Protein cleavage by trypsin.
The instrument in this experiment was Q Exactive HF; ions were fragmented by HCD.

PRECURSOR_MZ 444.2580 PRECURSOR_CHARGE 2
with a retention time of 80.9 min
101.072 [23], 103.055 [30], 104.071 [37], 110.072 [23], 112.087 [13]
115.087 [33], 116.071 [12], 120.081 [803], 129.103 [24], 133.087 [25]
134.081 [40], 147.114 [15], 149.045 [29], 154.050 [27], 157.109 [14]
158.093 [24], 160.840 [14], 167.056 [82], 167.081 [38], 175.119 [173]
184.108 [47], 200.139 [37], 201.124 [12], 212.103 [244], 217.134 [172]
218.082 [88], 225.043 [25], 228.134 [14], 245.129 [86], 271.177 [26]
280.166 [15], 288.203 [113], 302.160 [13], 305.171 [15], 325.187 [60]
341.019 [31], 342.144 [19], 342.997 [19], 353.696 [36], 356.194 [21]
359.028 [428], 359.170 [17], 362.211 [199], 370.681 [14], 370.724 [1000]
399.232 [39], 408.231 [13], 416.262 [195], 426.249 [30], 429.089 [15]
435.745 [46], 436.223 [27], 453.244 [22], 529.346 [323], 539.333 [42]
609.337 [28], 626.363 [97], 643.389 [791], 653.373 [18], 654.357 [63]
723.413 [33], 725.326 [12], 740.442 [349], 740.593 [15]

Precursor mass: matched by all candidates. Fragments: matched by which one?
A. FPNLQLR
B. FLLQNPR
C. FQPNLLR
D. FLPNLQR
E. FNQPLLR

Answer A: FPNLQLR. Matched b and y ions: 9 for A, 3 for B, 4 for C, 4 for D and 4 for E.

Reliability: high
Ions assigned:
- y1 +R, 175.119
- y2 +L, 288.203
- y3 +Q, 416.262
- y4 +L, 529.346
- y5 +N, 643.389
- y6 +P, 740.442
- y6²⁺, 370.724
- b2 +FP, 245.129
- b3 +N, 359.170
- y1-H2O, 157.109
- y1-NH3, 158.093
- y2-NH3, 271.177
- y3-NH3, 399.232
- y5-NH3, 626.363
- y6-NH3, 723.413
- y6-NH3²⁺, 362.211
- b3-NH3, 342.144
- a2, 217.134
- precursor-NH3²⁺, 435.745
- internal-PN-CO, 184.108
- internal-NL-CO, 200.139
- internal-PN, 212.103
- internal-NL, 228.134
- internal-PNL, 325.187
- internal-NLQ, 356.194
- internal-PNLQ, 453.244
- Q immonium, 101.072
- R-NH3 immonium, 112.087
- F immonium, 120.081